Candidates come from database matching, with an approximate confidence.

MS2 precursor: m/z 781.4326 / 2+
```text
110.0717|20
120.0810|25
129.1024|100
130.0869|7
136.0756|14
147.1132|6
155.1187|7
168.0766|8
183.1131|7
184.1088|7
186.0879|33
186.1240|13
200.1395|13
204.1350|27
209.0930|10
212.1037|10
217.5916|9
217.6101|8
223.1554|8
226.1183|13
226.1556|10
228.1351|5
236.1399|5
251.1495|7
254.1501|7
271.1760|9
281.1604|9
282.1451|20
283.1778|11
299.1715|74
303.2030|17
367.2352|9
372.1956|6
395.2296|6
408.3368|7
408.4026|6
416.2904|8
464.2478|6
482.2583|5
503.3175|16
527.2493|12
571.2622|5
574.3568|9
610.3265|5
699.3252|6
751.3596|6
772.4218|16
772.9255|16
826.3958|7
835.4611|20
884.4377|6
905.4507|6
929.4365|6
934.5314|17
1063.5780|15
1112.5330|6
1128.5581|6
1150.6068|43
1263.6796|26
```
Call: QGLLSEVNFASLVGK
Confidence in the match: firm
Also possible: n/a
PTMs: none
Elemental formula: C70H116N18O22
Theoretical neutral mass: 1560.8512 Da
Error: -0.3 ppm
Explained intensity: 68%
Bonds covered: 12 of 14
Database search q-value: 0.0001
From protein: Mediator of RNA polymerase II transcription subunit 24 (Med24, Q99K74)
Residues: 370-384
Residues the ladder does not order: Q1-G2, N8-F9
Peak assignments: 120.0810: Imm-F; 129.1024: y1-H2O; 130.0869: y1-NH3; 147.1132: y1; 168.0766: b2-H2O; 186.0879: b2; 186.1240: y2-H2O; 204.1350: y2; 271.1760: a3; 281.1604: b3-H2O; 282.1451: b3-NH3; 299.1715: b3; 303.2030: y3; 395.2296: b4-NH3; 416.2904: y4; 482.2583: b5-NH3; 503.3175: y5; 574.3568: y6; 610.3265: b6-H2O; 772.4218: parent-H2O++; 772.9255: parent-NH3++; 835.4611: y8; 934.5314: y9; 1063.5780: y10; 1128.5581: b11-H2O; 1150.6068: y11; 1263.6796: y12

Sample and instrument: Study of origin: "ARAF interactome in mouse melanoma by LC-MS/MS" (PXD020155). Origin (species): Mus musculus. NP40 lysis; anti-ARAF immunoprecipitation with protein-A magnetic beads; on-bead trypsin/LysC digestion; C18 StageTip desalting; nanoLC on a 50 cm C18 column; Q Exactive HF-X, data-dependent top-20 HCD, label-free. Sample details: strain: NRAS-mutated mouse melanoma cells; material: cultured melanoma cells; medium: HAM F-12 with 10% fetal bovine serum; extract: anti-ARAF immunoprecipitation, on-bead tryptic digest. Proteolysis was carried out with trypsin. Precursors were fragmented using HCD; instrument: Q Exactive HF-X.